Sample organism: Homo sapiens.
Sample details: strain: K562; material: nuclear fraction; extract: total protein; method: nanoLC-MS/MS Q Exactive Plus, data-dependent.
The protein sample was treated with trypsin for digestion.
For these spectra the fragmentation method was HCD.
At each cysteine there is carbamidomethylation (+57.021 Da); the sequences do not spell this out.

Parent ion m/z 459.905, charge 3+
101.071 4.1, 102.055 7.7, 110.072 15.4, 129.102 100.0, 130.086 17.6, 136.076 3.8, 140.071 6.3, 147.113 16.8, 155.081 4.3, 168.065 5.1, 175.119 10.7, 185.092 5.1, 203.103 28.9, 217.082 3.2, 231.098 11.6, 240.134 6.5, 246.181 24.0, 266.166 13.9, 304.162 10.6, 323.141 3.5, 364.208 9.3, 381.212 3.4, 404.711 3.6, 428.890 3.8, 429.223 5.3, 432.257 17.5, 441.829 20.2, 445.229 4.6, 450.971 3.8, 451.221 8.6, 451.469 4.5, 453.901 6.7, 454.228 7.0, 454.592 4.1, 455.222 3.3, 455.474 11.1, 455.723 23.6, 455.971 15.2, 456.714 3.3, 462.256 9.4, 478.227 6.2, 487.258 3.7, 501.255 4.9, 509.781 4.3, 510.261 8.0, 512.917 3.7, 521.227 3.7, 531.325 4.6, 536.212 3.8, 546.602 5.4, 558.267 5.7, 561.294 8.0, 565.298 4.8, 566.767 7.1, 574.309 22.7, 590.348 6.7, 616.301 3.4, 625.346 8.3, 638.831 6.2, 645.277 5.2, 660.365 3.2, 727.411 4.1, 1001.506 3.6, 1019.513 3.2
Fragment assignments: {"102.055": "immonium E", "110.072": "immonium H", "129.102": "y1-H2O+", "130.086": "y1-NH3+", "136.076": "immonium Y", "147.113": "y1+", "203.103": "a2+", "231.098": "b2+", "246.181": "y2+", "364.208": "y6++", "445.229": "y4-NH3+", "453.901": "p-H2O+++", "454.228": "p-NH3+++", "462.256": "y4+", "501.255": "y8-H2O++", "510.261": "y8++", "558.267": "internal KYEH", "565.298": "y9-H2O++", "566.767": "b9++", "574.309": "y9++", "590.348": "y5+", "616.301": "b10++", "638.831": "y10++", "727.411": "y6+", "1001.506": "y8-H2O+", "1019.513": "y8+"}
Putative IDs: {"TEKYEHKSEVK": "very high, 99%"}
Mods: none; Formula: C60H96N16O21; Theoretical neutral mass: 1376.6936 Da; Share of listed intensity explained: 56%; Residues the ladder does not order: Y4-E5, S8-E9